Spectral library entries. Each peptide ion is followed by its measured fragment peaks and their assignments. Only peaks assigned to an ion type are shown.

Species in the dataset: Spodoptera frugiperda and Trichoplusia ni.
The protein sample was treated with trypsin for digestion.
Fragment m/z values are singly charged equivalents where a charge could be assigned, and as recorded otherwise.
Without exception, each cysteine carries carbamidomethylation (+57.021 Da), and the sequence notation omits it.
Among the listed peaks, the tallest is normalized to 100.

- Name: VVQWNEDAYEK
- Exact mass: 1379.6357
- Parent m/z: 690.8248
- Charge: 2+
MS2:
171.149 <100> a(2)
1054.447 <35> y(8)
147.113 <35> y(1)
199.144 <34> b(2)
868.368 <32> y(7)
510.257 <28> y(4)
1164.495 <27> y(9)-H2O
129.102 <25> y(1)-H2O
136.076 <25> immonium Y
439.219 <22> y(3)
625.282 <20> y(5)
130.086 <19> y(1)-NH3
327.203 <18> b(3)
258.145 <18> y(2)-H2O
276.156 <15> y(2)
754.325 <15> y(6)
228.134 <14> internal VQ
430.157 <14> internal NEDA
159.092 <12> immonium W
244.093 <11> internal NE
359.120 <7> internal NED
Probability: 0.99

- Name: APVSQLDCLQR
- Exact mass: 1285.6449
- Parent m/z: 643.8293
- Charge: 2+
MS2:
1019.493 <100> y(8)
169.097 <73> b(2)
141.102 <51> a(2)
169.134 <42> internal PV-CO
159.113 <39> internal VS-CO
576.292 <36> y(4)
1118.562 <36> y(9)
804.402 <31> y(6)
691.319 <28> y(5)
175.119 <26> y(1)
932.460 <21> y(7)
197.129 <19> internal PV
268.166 <12> b(3)
284.161 <11> internal PVS
1215.612 <10> y(10)
201.123 <10> internal LD-CO
187.108 <9> internal VS
216.098 <9> internal SQ
915.437 <8> y(7)-NH3
1002.472 <8> y(8)-NH3
303.178 <7> y(2)
250.154 <6> b(3)-H2O
229.118 <6> internal LD
355.198 <5> b(4)
266.150 <5> internal PVS-H2O
416.262 <5> y(3)
286.151 <4> y(2)-NH3
Probability: 0.99

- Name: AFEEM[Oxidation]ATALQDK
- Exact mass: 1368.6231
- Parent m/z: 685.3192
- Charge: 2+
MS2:
191.118 <100> a(2)
120.081 <84> immonium F
219.113 <48> b(2)
746.405 <32> y(7)
675.368 <27> y(6)
574.320 <25> y(5)
503.284 <24> y(4)
262.140 <24> y(2)
129.102 <21> y(1)-H2O
147.113 <18> y(1)
390.199 <17> y(3)
373.172 <17> y(3)-NH3
958.484 <15> y(9)-CH4SO
829.442 <14> y(8)-CH4SO
372.187 <13> y(3)-H2O
1087.528 <13> y(10)-CH4SO
277.119 <11> internal FE
893.440 <11> y(8)
130.087 <10> y(1)-NH3
348.158 <9> b(3)
249.125 <8> internal FE-CO
1151.527 <7> y(10)
1022.481 <6> y(9)
219.082 <5> internal M[Oxidation]A
242.150 <5> internal LQ
173.092 <5> internal AT
477.199 <5> b(4)
244.130 <4> y(2)-H2O
Probability: 0.99

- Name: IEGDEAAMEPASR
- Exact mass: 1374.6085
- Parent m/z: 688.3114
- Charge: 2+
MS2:
430.239 <100> y(4)
215.139 <92> a(2)
1133.489 <85> y(11)
761.360 <80> y(7)
832.398 <65> y(8)
690.324 <53> y(6)
243.134 <49> b(2)
961.439 <38> y(9)
175.119 <38> y(1)
559.282 <25> y(5)
413.215 <24> y(4)-NH3
169.097 <21> internal PA
284.088 <19> internal EGD-H2O
302.099 <19> internal EGD
1262.532 <19> y(12)
245.077 <12> internal DE
274.122 <11> internal AAM
300.155 <11> b(3)
Probability: 0.99

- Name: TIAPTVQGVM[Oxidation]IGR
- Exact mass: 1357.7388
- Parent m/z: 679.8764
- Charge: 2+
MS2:
187.144 <100> a(2)
215.139 <65> b(2)
1009.580 <58> y(10)-CH4SO
1073.577 <48> y(10)
776.408 <34> y(7)
648.350 <34> y(6)
712.410 <28> y(7)-CH4SO
199.108 <27> internal PT
875.478 <23> y(8)
1080.616 <22> y(11)-CH4SO
584.352 <21> y(6)-CH4SO
175.119 <19> y(1)
181.097 <18> internal PT-H2O
171.113 <17> internal IG
976.525 <17> y(9)
811.481 <16> y(8)-CH4SO
186.087 <15> internal QG
232.140 <14> y(2)
912.526 <14> y(9)-CH4SO
1144.614 <13> y(11)
141.102 <11> internal AP-CO
201.123 <10> internal TV
286.176 <10> b(3)
169.097 <10> internal AP
270.145 <9> internal APT
173.129 <9> internal TV-CO
759.381 <8> y(7)-NH3
Probability: 0.99

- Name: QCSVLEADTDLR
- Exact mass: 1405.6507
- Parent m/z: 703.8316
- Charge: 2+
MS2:
288.203 <100> y(2)
932.467 <50> y(8)
819.383 <38> y(7)
1118.568 <30> y(10)
690.341 <28> y(6)
175.119 <23> y(1)
504.278 <20> y(4)
272.069 <18> b(2)-NH3
359.101 <18> b(3)-NH3
289.096 <12> b(2)
1031.538 <11> y(9)
271.086 <10> b(2)-H2O
458.171 <8> b(4)-NH3
801.373 <8> y(7)-H2O
358.118 <8> b(3)-H2O
229.119 <8> internal DL
Probability: 0.99